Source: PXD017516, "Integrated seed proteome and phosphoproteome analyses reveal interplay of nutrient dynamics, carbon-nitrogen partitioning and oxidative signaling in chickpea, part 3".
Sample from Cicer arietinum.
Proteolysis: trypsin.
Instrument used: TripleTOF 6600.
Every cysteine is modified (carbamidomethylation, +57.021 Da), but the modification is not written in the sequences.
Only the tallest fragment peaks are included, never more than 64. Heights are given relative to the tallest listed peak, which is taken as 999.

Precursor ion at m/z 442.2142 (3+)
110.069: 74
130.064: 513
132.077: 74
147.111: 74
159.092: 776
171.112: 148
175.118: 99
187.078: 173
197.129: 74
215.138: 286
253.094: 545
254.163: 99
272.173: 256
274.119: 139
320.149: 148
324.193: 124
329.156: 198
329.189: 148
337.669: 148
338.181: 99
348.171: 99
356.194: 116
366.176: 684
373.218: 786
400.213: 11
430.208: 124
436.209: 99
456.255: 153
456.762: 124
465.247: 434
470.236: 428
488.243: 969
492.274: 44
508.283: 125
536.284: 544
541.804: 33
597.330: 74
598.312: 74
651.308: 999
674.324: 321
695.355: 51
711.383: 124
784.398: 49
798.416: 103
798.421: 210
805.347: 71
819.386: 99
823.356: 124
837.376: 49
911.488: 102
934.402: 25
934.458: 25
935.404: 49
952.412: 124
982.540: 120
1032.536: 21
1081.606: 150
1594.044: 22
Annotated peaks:
110.07  immonium H
159.09  immonium W
171.11  int(VA)
175.12  y1
253.09  b2
272.17  y2
329.16  y5-NH3^2
337.67  y5^2
338.18  a3
348.17  b3-H2O
356.19  y3-NH3
366.18  b3
373.22  y3
436.21  precursor-H2O^3
465.25  b4
470.24  y4-H2O
488.24  y4
508.28  a5
536.28  b5
651.31  b6
674.32  y5
819.39  b7-H2O
837.38  b7
934.40  b8-H2O
952.41  b8
Best candidate: DHIVADWDTPR
Reliability: 99%
Lower-ranked matches: n/a
Theoretical neutral mass: 1323.6208 Da
Error: +0.0 ppm
Intensity explained: 69%
Backbone bonds with an ion: 9 of 10
Species: Cicer arietinum
Order taken from the database: D1-H2